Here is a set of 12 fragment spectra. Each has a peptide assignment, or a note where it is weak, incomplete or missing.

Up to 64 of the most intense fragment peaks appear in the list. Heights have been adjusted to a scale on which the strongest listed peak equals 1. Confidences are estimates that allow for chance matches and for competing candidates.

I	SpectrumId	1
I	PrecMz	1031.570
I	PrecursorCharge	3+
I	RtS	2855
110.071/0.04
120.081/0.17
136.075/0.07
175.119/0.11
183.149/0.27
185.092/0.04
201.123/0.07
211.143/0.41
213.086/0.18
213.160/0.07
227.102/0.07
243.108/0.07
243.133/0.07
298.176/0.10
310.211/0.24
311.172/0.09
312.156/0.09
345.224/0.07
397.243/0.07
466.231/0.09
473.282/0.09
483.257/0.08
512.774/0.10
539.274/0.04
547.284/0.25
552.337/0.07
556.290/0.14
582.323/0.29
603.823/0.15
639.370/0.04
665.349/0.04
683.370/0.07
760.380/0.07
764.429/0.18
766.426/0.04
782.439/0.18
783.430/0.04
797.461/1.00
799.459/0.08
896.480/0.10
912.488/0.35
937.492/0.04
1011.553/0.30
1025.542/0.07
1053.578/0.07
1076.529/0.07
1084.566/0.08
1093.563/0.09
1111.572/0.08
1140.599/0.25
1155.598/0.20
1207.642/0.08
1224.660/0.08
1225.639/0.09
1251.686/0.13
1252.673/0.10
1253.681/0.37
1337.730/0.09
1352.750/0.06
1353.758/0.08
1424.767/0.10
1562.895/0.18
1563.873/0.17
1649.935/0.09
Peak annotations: y7 = 797.461 | y11 = 1253.681 | y8 = 912.488 | y9 = 1011.553 | y10 = 1140.599 | PLV internal = 310.211 | y14 = 1562.895 | y1 = 175.119 | LSP internal = 298.176 | y4 = 473.282 | VDP internal = 312.156 | y12 M+1 = 1353.758 | SPLV internal = 397.243 | PLVLE internal = 552.337 | y3 = 345.224 | y12 = 1352.750
Top hit: (ac)-M(ox)GGITAVTVNQSLLSPLVLEVDPNIQAVR (0.90)
From protein: Keratin, type II cytoskeletal 8 (KRT8, P05787)
Stretches of unproven order: M1-S15, P16-L17, P23-I25, A27-V28

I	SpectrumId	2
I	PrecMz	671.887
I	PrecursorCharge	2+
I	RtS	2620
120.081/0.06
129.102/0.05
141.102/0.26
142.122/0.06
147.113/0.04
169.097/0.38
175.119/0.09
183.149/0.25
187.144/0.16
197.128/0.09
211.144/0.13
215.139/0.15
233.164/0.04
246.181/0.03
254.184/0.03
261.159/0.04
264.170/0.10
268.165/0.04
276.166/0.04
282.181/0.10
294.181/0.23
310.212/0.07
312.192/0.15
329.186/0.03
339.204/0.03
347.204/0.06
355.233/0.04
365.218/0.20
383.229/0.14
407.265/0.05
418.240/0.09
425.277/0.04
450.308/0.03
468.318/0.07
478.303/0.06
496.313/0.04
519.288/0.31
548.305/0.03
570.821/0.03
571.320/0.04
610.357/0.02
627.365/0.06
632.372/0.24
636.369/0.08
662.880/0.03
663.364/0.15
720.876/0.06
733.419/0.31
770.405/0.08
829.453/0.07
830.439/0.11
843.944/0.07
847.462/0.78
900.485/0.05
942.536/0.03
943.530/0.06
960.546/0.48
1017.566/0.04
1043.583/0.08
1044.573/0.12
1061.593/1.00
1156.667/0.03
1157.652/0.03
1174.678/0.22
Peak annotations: y10 = 1061.593 | y8 = 847.462 | y9 = 960.546 | b2 = 169.097 | y5 = 519.288 | y7 = 733.419 | a2 = 141.102 | PI-CO internal = 183.149 | y6 = 632.372 | PIT-H2O internal = 294.181 | y11 = 1174.678 | b4-H2O = 365.218 | IT-CO internal = 187.144 | IT internal = 215.139 | PIT internal = 312.192 | b4 = 383.229 | PI internal = 211.144 | y10-NH3 = 1044.573 | y8-NH3 = 830.439 | b3-H2O = 264.170 | b3 = 282.181 | IT-H2O internal = 197.128 | y4 = 418.240 | y1 = 175.119 | y12^2 = 636.369 | y10-H2O = 1043.583 | a5 = 468.318 | y8-H2O = 829.453 | y3 = 347.204 | b5-H2O = 478.303 | y12-H2O^2 = 627.365 | PITL internal = 425.277 | y2 = 276.166 | b5 = 496.313 | a4 = 355.233 | a3 = 254.184 | y11-NH3 = 1157.652 | y11-H2O = 1156.667 | y9-H2O = 942.536 | prec-H2O^2 = 662.880 | b6 = 610.357
Top hit: APITLNTITAATR (0.99)
From protein: Electron transfer flavoprotein subunit alpha, mitochondrial (ETFA, P13804)
Stretches of unproven order: none

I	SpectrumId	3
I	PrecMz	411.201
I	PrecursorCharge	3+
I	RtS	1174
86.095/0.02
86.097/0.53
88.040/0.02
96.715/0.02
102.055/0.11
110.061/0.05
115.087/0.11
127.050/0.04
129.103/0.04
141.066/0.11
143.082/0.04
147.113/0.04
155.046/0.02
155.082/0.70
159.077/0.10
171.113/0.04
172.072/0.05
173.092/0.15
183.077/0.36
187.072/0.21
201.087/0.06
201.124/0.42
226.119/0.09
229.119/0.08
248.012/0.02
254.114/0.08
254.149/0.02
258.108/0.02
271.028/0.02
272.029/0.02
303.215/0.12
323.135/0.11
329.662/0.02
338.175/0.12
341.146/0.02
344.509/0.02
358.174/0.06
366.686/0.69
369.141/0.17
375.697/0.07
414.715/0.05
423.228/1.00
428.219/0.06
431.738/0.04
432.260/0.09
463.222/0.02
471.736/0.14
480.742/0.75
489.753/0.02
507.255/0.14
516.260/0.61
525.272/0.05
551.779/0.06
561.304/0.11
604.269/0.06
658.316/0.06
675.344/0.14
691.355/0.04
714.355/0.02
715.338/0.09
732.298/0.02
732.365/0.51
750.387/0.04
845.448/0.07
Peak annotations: y7^2 = 423.228 | y8^2 = 480.742 | y6^2 = 366.686 | y9^2 = 516.260 | immonium L/I = 86.097 | y6 = 732.365 | DL-CO internal = 201.124 | b2-H2O = 183.077 | AD internal = 187.072 | b4-H2O = 369.141 | a2 = 173.092 | y8-H2O^2 = 471.736 | y9-H2O^2 = 507.255 | y5 = 675.344 | y2 = 303.215 | y5^2 = 338.175 | AA-CO internal = 115.087 | a1 = 102.055 | y4 = 561.304 | AD-CO internal = 159.077 | y3 = 432.260 | y6-NH3 = 715.338 | b3-H2O = 254.114 | DL internal = 229.119 | y7 = 845.448 | y10^2 = 551.779 | b2 = 201.087 | y6-NH3^2 = 358.174 | y5-NH3 = 658.316 | y7-NH3^2 = 414.715 | GN internal = 172.072 | y1 = 147.113 | y1-H2O = 129.103 | AA internal = 143.082 | LG internal = 171.113 | y5-NH3^2 = 329.662 | y6-H2O = 714.355 | AAD internal = 258.108 | y9^3 = 344.509 | immonium D = 88.040
Top hit: EAADLGNEERK (0.99)
From protein: Small acidic protein (SMAP, O00193)
Stretches of unproven order: none

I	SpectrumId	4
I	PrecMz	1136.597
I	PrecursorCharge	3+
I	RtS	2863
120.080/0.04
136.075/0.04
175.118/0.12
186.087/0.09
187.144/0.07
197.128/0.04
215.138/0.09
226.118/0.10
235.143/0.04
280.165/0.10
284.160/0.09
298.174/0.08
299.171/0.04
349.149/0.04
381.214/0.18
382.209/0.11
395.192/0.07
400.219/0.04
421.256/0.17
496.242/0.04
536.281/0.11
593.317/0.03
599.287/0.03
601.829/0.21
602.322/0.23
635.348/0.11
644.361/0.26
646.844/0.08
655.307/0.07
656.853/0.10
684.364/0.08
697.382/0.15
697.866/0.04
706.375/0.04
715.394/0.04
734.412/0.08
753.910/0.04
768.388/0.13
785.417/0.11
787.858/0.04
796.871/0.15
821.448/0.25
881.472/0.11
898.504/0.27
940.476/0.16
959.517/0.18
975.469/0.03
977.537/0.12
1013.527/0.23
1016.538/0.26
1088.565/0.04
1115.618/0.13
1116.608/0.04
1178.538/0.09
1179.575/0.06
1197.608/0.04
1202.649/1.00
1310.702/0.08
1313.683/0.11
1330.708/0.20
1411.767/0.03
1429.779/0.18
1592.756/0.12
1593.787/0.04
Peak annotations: y11 = 1202.649 | y7 = 821.448 | y11^2 = 601.829 | y12 = 1330.708 | y13 = 1429.779 | y9-H2O = 959.517 | y3 = 421.256 | y1 = 175.118 | y9 = 977.537 | y5 = 635.348 | PQGV internal = 382.209 | y4 = 536.281 | y12-NH3 = 1313.683 | QP internal = 226.118 | PSI-H2O internal = 280.165 | y12-H2O^2 = 656.853 | IT internal = 215.138 | GQ internal = 186.087 | PSI internal = 298.174 | y6 = 734.412 | IT-CO internal = 187.144 | TLGQ internal = 400.219 | LGQ internal = 299.171 | y13^2 = 715.394 | immonium Y = 136.075 | y10-NH3 = 1088.565 | GQY internal = 349.149 | IT-H2O internal = 197.128 | immonium F = 120.080 | y11-NH3^2 = 593.317 | y13-H2O = 1411.767
Top hit: (ac)-M(ox)LSQPYLLDPSITLGQYVQPQGVSVVDFVR (0.90)
From protein: Elongation factor Ts, mitochondrial (TSFM, P43897)
Stretches of unproven order: M1-Y17, P20-Q21, G22-V23, F28-V29

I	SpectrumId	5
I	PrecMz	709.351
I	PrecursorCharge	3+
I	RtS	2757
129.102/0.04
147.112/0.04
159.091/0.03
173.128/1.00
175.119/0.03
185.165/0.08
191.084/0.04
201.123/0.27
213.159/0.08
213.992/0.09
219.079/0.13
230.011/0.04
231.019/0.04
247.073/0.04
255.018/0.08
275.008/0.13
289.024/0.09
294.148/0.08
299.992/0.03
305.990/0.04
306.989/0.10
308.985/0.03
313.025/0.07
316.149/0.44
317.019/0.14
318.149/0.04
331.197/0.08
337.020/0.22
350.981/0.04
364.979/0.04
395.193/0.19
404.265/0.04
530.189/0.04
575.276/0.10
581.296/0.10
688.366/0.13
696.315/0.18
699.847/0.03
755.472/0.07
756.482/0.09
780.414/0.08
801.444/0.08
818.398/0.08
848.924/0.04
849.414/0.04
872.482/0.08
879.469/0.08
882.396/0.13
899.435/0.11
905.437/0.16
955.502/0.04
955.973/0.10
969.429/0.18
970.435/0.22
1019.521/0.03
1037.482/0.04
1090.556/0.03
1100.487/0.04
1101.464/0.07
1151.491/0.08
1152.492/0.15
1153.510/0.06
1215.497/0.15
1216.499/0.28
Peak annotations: y8 M+1 = 970.435 | y3 = 395.193 | y8 = 969.429 | y6 = 696.315 | y8-CH4SO = 905.437 | y10 = 1215.497 | y7 = 882.396 | y5 = 581.296 | y3-CH4SO = 331.197 | y7-CH4SO = 818.398 | y2 = 294.148 | y10-CH4SO = 1151.491 | y1 = 147.112 | y1-H2O = 129.102 | y9 = 1100.487 | immonium W = 159.091
Top hit: APFGPIKSIDMSWDSVTM(ox)K (0.90)
From protein: Poly(U)-binding-splicing factor PUF60 (PUF60, Q9UHX1)
Stretches of unproven order: A1-I9, S15-V16

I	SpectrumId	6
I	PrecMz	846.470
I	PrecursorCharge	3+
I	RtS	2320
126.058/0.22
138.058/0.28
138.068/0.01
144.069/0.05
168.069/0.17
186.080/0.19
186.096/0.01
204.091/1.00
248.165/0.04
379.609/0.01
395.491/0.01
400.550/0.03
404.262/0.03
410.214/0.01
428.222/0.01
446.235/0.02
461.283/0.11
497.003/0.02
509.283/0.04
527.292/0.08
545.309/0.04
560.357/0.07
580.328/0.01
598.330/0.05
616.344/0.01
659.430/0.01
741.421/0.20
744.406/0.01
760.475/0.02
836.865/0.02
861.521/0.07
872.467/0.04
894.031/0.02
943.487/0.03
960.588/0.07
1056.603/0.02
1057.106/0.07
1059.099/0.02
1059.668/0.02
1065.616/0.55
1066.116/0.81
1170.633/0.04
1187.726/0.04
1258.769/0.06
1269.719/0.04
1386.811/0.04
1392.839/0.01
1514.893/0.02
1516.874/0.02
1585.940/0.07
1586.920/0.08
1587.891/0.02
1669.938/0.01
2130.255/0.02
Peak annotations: y9 = 861.521 | y10 = 960.588 | y2 = 248.165 | y14 = 1386.811 | y22-H2O^2 = 1056.603
Top hit: (carb)-VHKSGTVTVAQQAQVVTTVVGGVTK (0.60) / anything else (0.40)

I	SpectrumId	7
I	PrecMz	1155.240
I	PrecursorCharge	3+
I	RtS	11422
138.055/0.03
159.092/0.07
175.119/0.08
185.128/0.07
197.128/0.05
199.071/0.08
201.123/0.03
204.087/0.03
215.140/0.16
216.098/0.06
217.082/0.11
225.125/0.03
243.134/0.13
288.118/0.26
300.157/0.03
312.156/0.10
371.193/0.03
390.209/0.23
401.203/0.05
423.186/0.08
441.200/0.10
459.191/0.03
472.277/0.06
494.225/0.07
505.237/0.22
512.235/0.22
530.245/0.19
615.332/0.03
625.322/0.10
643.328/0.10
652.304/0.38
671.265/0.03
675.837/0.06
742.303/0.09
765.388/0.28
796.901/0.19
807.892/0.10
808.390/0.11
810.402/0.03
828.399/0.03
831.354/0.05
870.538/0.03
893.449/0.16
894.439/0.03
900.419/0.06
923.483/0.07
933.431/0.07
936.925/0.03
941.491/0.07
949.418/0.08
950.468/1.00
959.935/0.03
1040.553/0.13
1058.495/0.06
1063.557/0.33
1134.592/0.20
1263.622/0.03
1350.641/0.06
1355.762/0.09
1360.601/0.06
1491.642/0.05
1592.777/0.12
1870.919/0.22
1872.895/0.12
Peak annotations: y8 = 950.468 | y5 = 652.304 | y9 = 1063.557 | y6 = 765.388 | SEA internal = 288.118 | y3 = 390.209 | y4 = 505.237 | y10 = 1134.592 | y14^2 = 796.901 | TL internal = 215.140 | y7 = 893.449 | EL internal = 243.134 | y14 = 1592.777 | SE internal = 217.082 | SE-H2O internal = 199.071 | y1 = 175.119 | AL internal = 185.128 | TN internal = 216.098 | y12^2 = 675.837 | TL-H2O internal = 197.128 | LSEA internal = 401.203 | EALG internal = 371.193 | LS internal = 201.123 | EL-H2O internal = 225.125 | y11 = 1263.622
Top hit: VC(cam)TNETRSTHTLDLSRELSEALGQIFDSQR (0.90)
From protein: Galectin-3-binding protein (LGALS3BP, Q08380)
Stretches of unproven order: V1-R16, E17-L18, S28-Q29

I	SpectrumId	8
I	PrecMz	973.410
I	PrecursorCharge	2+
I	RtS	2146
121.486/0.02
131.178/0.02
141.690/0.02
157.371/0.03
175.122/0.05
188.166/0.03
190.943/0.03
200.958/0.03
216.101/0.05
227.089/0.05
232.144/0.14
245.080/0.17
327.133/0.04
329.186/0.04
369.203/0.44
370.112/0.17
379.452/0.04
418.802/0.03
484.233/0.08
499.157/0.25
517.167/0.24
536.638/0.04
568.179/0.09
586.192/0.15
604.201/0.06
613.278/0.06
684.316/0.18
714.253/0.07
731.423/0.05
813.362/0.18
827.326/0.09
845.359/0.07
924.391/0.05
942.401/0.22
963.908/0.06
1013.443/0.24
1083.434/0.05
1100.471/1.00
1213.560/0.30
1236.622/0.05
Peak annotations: y10 = 1100.471 | y3 = 369.203 | y11 = 1213.560 | y9 = 1013.443 | y8 = 942.401 | y6 = 684.316 | y7 = 813.362 | DE internal = 245.080 | y2 = 232.144 | y4 = 484.233 | y5 = 613.278 | y1 = 175.122 | y8-H2O = 924.391 | SQ internal = 216.101 | SQI internal = 329.186
Top hit: C(cam)IDESQISAEEAEDHGR (0.90)
From protein: Endosomal transmembrane epsin interactor 1 (ENTREP1, Q15884)
Stretches of unproven order: C1-Q6

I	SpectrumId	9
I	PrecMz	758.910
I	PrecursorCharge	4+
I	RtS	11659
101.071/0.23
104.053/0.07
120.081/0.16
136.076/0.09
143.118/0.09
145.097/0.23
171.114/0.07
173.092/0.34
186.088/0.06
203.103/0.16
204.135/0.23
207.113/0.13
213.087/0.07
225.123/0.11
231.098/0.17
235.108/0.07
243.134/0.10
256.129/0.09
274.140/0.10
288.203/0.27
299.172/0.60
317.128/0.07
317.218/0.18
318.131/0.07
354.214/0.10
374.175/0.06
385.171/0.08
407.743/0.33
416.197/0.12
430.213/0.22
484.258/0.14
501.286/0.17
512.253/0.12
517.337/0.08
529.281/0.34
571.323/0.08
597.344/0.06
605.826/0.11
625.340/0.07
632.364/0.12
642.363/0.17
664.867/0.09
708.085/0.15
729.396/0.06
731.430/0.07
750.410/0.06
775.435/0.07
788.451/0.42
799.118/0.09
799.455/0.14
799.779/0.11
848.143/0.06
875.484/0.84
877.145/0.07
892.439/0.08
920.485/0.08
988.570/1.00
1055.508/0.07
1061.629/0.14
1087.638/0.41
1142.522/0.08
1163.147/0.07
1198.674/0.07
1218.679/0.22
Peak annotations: y10 = 988.570 | y9 = 875.484 | b6-H2O^2 = 299.172 | y8 = 788.451 | y11 = 1087.638 | y2 = 204.135 | immonium Q = 101.071 | y12 = 1218.679 | LGQM internal = 430.213 | y3 = 317.218 | y6 = 632.364 | GQMV internal = 416.197 | y13-H2O^2 = 664.867 | LG-CO internal = 143.118 | y5 = 517.337 | immonium M = 104.053 | LG internal = 171.114 | GQM internal = 317.128 | y7 = 731.430 | GQ internal = 186.088 | y15-NH3^2 = 750.410
Top hit: (carb)-KSVVTGGVQSVMGSRLGQMVLSGVDTVLGK (0.90)
From protein: Perilipin-3 (PLIN3, O60664)
Stretches of unproven order: K1-Q18, T26-V27, G29-K30

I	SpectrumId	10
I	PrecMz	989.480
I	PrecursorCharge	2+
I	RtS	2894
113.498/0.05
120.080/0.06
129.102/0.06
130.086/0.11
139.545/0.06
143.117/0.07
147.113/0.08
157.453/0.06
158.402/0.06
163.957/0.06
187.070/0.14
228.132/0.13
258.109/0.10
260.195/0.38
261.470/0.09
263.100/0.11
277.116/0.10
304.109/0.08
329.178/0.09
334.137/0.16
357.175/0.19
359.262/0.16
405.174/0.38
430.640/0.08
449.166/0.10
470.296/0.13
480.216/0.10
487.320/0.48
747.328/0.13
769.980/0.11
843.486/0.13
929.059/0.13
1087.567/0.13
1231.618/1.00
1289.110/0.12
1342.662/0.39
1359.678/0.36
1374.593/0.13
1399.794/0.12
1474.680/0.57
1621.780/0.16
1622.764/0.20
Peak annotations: y11 = 1231.618 | y13 = 1474.680 | y4 = 487.320 | y12-NH3 = 1342.662 | y2 = 260.195 | AGEF internal = 405.174 | y12 = 1359.678 | b4 = 357.175 | y3 = 359.262 | y14 = 1621.780 | GEF internal = 334.137 | GE internal = 187.070 | y9 = 1087.567 | b3 = 228.132 | b7 = 747.328 | y7 = 843.486 | y4-NH3 = 470.296 | FD internal = 263.100 | y1-NH3 = 130.086 | EF internal = 277.116 | GEFD internal = 449.166 | a4 = 329.178 | y1 = 147.113 | a2 = 143.117 | immonium F = 120.080 | y1-H2O = 129.102
Top hit: VAGEFDQGSDEENIQVLK (0.90)
Stretches of unproven order: V1-G3, G8-S9, D10-E11, E12-I14

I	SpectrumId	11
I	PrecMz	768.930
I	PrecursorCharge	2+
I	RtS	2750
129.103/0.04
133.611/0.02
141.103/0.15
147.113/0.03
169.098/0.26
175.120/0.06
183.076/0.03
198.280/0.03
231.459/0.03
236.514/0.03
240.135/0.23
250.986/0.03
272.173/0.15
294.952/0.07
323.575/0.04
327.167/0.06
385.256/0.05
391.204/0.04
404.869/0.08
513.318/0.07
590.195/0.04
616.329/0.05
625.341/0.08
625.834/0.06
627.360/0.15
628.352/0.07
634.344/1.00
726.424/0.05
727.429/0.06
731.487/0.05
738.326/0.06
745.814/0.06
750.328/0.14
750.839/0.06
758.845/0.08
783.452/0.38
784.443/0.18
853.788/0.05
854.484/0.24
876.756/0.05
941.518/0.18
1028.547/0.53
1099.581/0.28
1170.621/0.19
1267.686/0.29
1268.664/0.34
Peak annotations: y14^2 = 634.344 | y11 = 1028.547 | y8 = 783.452 | y14 = 1267.686 | y12 = 1099.581 | PA internal = 169.098 | y9 = 854.484 | PAA internal = 240.135 | y13 = 1170.621 | y10 = 941.518 | y2 = 272.173 | PA-CO internal = 141.103 | y6 = 627.360 | y14-H2O^2 = 625.341 | y5 = 513.318 | y14-NH3^2 = 625.834 | y1 = 175.120 | PAAS internal = 327.167 | y3 = 385.256 | y7 = 726.424
Top hit: LGVPAASSAGVNGALPR (0.99)
From protein: Mitoguardin 2 (MIGA2, Q7L4E1)
Stretches of unproven order: L1-V3, G13-A14

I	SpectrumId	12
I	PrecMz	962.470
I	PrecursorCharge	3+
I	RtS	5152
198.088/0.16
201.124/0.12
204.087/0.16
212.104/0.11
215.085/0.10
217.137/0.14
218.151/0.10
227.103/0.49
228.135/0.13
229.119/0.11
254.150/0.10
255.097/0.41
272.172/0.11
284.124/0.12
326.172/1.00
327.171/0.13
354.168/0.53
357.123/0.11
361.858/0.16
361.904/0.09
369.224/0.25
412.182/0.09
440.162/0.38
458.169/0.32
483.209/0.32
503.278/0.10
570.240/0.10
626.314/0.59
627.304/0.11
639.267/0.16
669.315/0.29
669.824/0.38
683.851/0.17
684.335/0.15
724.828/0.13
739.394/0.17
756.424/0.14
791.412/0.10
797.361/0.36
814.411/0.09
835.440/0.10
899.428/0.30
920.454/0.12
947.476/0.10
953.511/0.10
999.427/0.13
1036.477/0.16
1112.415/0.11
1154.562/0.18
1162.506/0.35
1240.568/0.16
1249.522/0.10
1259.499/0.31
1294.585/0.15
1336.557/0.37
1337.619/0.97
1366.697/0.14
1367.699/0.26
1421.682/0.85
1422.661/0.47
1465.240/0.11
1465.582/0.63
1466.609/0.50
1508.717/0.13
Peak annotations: y11 = 1337.619 | y5 = 626.314 | y7 = 899.428 | y11^2 = 669.315 | y3 = 369.224 | y6 = 739.394 | y10 = 1240.568 | y8 = 1036.477 | y12-NH3^2 = 724.828 | y2 = 272.172 | PRC(cam)VN internal = 627.304 | b14-H2O^2 = 814.411
Top hit: (carb)-FSTSKVPRC(cam)VNTQPGFHC(cam)LPC(cam)PPR (0.90)
From protein: Thrombospondin-2 (THBS2, P35442)
Stretches of unproven order: F1-Q13, G15-F16, P20-C21, P23-R24

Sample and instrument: Biological source: Homo sapiens. How were the ions fragmented? By HCD.